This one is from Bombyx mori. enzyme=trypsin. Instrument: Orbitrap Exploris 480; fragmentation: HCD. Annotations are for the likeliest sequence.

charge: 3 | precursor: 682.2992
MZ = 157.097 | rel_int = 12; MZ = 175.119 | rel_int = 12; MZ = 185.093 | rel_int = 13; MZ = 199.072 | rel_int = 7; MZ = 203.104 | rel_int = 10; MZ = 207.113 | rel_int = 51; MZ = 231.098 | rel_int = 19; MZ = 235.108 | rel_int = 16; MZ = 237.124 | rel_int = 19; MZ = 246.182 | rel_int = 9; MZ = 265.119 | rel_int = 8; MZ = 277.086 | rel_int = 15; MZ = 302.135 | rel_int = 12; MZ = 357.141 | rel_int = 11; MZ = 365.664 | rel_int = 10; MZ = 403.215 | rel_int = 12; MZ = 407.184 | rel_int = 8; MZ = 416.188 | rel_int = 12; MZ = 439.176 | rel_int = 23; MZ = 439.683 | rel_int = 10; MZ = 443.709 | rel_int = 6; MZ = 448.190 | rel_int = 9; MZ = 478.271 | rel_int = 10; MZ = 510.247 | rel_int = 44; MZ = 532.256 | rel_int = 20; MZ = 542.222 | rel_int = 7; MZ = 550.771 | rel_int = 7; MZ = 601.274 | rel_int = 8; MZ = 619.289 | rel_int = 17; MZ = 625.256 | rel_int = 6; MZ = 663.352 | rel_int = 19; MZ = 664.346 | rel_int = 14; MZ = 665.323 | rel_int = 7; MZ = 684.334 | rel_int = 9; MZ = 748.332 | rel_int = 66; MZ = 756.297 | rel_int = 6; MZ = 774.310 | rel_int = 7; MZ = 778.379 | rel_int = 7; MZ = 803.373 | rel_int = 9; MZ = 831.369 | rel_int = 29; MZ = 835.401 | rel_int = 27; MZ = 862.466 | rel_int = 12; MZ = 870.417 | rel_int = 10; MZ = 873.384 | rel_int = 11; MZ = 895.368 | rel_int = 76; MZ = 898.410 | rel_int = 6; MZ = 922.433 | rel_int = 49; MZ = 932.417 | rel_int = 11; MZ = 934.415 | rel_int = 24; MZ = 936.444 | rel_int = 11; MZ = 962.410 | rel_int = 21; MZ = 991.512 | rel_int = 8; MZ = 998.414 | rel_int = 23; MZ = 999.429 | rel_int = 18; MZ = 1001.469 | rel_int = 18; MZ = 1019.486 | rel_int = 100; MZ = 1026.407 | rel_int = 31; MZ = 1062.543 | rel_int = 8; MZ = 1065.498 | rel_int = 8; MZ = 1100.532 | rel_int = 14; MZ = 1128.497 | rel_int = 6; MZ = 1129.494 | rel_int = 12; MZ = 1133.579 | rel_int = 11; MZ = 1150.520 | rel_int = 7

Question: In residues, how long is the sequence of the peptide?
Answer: The peptide has 18 residues.

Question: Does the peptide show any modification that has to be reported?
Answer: The answer is yes: oxidation on M3 and oxidation on M7.

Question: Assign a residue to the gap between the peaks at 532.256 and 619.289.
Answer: The gap equals 87.033 and corresponds to serine (S), which has a residue mass of 87.032.

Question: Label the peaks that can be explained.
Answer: y2 +VK 246.182; y4 +TM 478.271; y6 +GQ 663.352; y7 +D 778.379; y8 +G 835.401; y9 +S 922.433; y10 +P 1019.486; y10^2+ 510.247; y11 +M 1150.520; b3 +RVM[Oxidation] 403.215; b4 +E 532.256; b5 +S 619.289; b6 +E 748.332; b7 +M[Oxidation] 895.368; b7^2+ 448.190; b8 +M 1026.407; y10-H2O 1001.469; b5-H2O 601.274; b6-CH4SO 684.334; b6-H2O^2+ 365.664; b7-CH4SO 831.369; b8-CH4SO 962.410; b11-H2O^2+ 625.256; a8 998.414; int(PS-CO) 157.097; int(PS) 185.093; int(M[Oxidation]E) 277.086; int(PSGD) 357.141; int(PSGDGQ) 542.222

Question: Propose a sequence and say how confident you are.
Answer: RVM[Oxidation]ESEM[Oxidation]MPSGDGQTMVK
P(correct): 0.99

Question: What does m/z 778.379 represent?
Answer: Assignment for m/z 778.379: y7, i.e. the last 7 residues (DGQTMVK), charge 1+.

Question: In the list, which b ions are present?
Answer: b3, b4, b5, b6, b7 and b8.

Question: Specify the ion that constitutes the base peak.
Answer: The ion at m/z 1019.486 is y10, corresponding to the last 10 residues (PSGDGQTMVK), charge 1+.